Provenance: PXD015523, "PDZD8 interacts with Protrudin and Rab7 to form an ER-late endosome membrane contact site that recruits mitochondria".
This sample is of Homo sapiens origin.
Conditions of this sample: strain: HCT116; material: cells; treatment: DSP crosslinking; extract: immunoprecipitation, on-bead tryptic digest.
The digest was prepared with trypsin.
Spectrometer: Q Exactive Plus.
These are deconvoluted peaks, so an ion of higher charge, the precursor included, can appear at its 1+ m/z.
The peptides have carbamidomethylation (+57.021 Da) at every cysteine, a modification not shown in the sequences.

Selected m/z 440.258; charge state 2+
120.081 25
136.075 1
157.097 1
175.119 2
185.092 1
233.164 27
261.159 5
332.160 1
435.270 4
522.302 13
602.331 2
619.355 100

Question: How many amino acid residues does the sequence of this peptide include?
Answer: 7 amino acid residues.

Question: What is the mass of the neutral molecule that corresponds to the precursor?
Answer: That works out to 878.501 Da: (m/z − 1.00728) × 2.

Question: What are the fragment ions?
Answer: 175.119 y1, 435.270 y3, 522.302 y4, 619.355 y5, 261.159 b2, 602.331 y5-NH3, 233.164 a2, 157.097 int(PS-CO), 185.092 int(PS), 332.160 int(PSF), 120.081 imm. F

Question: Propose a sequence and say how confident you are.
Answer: FLPSFLR
Assignment confidence: confident

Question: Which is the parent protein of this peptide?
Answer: Transmembrane protein 78 (TMEM78, Q5T7P6), residues 96 to 102; the same sequence is also encoded elsewhere (other genes: 2).

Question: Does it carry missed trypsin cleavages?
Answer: No missed cleavages.